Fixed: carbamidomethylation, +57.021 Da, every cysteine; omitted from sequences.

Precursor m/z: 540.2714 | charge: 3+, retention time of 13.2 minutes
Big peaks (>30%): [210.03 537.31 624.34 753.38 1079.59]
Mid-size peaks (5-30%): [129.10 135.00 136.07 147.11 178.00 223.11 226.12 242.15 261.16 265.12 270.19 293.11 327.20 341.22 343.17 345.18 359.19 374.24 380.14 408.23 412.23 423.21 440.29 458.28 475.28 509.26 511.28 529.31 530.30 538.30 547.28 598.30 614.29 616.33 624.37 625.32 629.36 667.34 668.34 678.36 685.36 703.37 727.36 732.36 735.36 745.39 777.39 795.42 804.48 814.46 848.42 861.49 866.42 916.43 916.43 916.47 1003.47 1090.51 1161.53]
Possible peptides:
* VGLTSASSYESYLNK	0.99
Mods: none | Chemical formula: C71H111N17O26 | Theoretical neutral mass: 1617.7886 Da | Mass error: +2.3 ppm | Explained intensity: 49% | Cleavages seen: 10 of 14 | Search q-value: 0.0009 | Observed mass: 1617.792 Da | Residues the ladder does not order: V1-S5
Annotation: 147.11 is y1, 261.16 is y2, 374.24 is y3, 537.31 is y4, 624.34 is y5, 753.38 is y6, 916.43 is y7, 1003.47 is y8, 1090.51 is y9, 1161.53 is y10, 529.31 is b6, 616.33 is b7, 703.37 is b8, 866.42 is b9, 735.36 is y6-H2O, 511.28 is b6-H2O, 685.36 is b8-H2O, 848.42 is b9-H2O, 129.10 is a2, 265.12 is internal-YE-CO, 293.11 is internal-YE, 359.19 is internal-GLTS, 136.07 is imm. Y

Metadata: Source species: Pseudomonas syringae. The protease here was trypsin. Run on TripleTOF 5600.